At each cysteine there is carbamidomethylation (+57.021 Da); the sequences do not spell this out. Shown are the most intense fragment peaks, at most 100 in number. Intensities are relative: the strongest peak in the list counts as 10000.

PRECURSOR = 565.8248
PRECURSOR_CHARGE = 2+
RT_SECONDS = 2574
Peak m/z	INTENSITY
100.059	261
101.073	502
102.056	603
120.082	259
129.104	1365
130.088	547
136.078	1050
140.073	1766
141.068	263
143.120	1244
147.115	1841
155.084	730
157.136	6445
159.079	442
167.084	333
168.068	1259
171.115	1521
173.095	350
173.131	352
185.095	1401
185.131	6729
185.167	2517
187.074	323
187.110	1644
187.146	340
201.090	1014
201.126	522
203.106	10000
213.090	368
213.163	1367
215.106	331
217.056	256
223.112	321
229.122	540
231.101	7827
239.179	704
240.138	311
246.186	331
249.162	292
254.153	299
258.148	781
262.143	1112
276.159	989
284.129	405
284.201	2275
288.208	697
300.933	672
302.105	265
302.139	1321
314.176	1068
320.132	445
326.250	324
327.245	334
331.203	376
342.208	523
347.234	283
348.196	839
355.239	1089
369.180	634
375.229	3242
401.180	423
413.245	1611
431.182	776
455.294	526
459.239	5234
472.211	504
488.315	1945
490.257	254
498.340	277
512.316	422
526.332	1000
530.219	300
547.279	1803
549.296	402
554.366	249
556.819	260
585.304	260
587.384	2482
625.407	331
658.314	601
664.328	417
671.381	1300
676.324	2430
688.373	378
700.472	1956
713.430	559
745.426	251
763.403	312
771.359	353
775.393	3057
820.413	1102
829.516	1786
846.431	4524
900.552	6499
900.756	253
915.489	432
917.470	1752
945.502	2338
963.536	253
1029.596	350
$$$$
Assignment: TEAEIVIVEK (near certain, 99%)
Calculated monoisotopic mass: 1129.6231 Da | Precursor mass error: +10.6 ppm | Explained intensity: 39% | Cleavages seen: 9 of 9 | From protein: Aspartyl-tRNA amidotransferase (CKN69_09715, A0A2R7ZZX7) | Protein's organism: Carnobacterium divergens | Neutral mass: 1129.635 Da | Order taken from the database: none
Peak assignments: 147.115 y1, 276.159 y2, 375.229 y3, 488.315 y4, 587.384 y5, 700.472 y6, 829.516 y7, 900.552 y8, 1029.596 y9, 231.101 b2, 302.139 b3, 431.182 b4, 129.104 y1-H2O, 130.088 y1-NH3, 258.148 y2-H2O, 213.090 b2-H2O, 284.129 b3-H2O, 203.106 a2, 556.819 parent-H2O 2+, 314.176 internal AEI, 326.250 internal IVI, 342.208 internal EIV, 413.245 internal AEIV, 455.294 internal EIVI, 102.056 Imm-E
Apparently also in the isolation window: ALVAVEGDIDK [z=2] - 185.131 b2, 262.143 y2, 284.201 b3, 355.239 b4, 490.257 y4, 547.279 y5, 676.324 y6, 775.393 y7, 846.431 y8, 945.502 y9

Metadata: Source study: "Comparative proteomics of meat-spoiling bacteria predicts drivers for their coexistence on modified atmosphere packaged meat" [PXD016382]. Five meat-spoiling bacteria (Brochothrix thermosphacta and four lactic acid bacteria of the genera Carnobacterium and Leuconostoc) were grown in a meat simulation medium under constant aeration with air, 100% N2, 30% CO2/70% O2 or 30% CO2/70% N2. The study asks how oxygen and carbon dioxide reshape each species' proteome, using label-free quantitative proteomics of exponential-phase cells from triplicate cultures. Sample details: material: bacterial cells; medium: meat simulation medium; time: exponential growth phase. Cleaved with trypsin. Spectra were acquired by HCD fragmentation; the instrument was Q Exactive HF-X.